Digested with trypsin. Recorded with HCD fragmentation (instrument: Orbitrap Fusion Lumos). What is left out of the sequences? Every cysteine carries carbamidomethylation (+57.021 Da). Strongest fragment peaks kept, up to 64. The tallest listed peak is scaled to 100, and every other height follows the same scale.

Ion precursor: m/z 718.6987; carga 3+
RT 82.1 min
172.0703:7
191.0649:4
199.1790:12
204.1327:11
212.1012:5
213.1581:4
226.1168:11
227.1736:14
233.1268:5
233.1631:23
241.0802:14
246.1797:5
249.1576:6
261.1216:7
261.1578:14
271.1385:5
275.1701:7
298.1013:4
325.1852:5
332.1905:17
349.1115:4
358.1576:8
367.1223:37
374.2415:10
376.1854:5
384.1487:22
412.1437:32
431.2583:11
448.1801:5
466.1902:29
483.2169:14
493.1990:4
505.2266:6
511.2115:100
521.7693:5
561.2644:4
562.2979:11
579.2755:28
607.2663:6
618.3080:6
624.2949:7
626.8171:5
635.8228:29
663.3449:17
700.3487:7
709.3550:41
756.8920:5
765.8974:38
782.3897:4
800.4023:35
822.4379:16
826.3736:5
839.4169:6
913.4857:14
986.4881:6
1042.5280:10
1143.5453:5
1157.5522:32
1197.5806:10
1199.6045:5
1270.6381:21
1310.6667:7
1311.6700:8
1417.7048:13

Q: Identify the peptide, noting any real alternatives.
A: [-17.0265]-QEGNVILFIDELHTMVGAGK
Confidence in the match: 0.99

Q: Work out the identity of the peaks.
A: internal GN 172.0703 | internal IL-CO 199.1790 | y2 204.1327 | internal VI 213.1581 | internal IL 227.1736 | internal LF-CO 233.1631 | b2 241.0802 | internal LF 261.1578 | internal GNV 271.1385 | y3 275.1701 | b3 298.1013 | y4 332.1905 | internal IDE 358.1576 | internal ILF 374.2415 | internal FID 376.1854 | a4 384.1487 | b4 412.1437 | y5 431.2583 | a5 483.2169 | b5-H2O 493.1990 | internal FIDE 505.2266 | b5 511.2115 | y10++ 521.7693 | y6 562.2979 | y11++ 579.2755 | b6-NH3 607.2663 | b6 624.2949 | y12-H2O++ 626.8171 | y12++ 635.8228 | y7 663.3449 | y13-H2O++ 700.3487 | y13++ 709.3550 | y14-H2O++ 756.8920 | y14++ 765.8974 | y8-H2O 782.3897 | y8 800.4023 | y15++ 822.4379 | y9 913.4857 | y10 1042.5280 | y11 1157.5522 | y12 1270.6381 | y13 1417.7048

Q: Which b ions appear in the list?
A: b2, b3, b4, b5 and b6.